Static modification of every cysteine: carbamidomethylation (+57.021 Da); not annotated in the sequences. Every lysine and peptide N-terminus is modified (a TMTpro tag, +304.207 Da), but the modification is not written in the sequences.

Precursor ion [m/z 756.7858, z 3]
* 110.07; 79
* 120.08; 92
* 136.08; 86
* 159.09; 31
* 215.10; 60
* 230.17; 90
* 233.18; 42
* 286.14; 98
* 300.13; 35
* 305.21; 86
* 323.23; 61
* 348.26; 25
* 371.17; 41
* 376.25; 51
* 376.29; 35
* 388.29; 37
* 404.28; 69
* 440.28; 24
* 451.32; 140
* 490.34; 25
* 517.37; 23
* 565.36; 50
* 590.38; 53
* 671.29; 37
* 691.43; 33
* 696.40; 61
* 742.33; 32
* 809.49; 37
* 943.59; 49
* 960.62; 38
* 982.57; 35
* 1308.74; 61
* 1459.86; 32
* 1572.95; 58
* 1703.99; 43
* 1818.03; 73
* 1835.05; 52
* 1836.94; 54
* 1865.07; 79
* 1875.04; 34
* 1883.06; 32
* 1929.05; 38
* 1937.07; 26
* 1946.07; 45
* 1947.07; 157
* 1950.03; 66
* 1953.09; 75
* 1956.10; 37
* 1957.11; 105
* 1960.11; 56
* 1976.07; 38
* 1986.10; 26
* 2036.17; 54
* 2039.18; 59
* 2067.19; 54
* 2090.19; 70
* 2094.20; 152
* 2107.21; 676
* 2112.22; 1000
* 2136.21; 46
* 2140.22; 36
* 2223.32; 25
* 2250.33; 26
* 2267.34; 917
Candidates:
1) VSVTIRPGMTLLMNK (prob. 0.99)
Elemental formula: C88[13C]14H180N22[15N]4O26S2
Calculated mass: 2267.3355 Da
Mass error: +0.0 ppm
Explained intensity: 17%
Cleavages seen: 8 of 14
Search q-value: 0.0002
Source protein: D-dopachrome decarboxylase (Ddt, P80254)
Species: Rattus norvegicus
Measured neutral mass: 2267.336 Da
Peak assignments:
305.21 → intact tag
376.29 → a_1
404.28 → b_1
451.32 → y_1
565.36 → y_2
590.38 → b_3
691.43 → b_4
696.40 → y_3
809.49 → y_4
943.59 → b_6-17
960.62 → b_6
1308.74 → y_9
1459.86 → b_11
1572.95 → b_12
1703.99 → b_13
1818.03 → b_14
1865.07 → y_14

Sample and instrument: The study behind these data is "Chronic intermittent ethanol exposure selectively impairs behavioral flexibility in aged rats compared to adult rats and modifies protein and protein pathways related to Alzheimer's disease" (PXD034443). Origin (species): Rattus norvegicus. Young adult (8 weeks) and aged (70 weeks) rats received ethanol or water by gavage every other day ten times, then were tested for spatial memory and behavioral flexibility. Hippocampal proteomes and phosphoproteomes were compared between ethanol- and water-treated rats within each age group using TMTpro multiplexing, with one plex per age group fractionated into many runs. Sample conditions: material: hippocampus; time: young adult (8 weeks old at start); tmt mix: ethanol gavage and water gavage rats; fraction: 7. Digestion protease: trypsin. The data come from Q Exactive HF.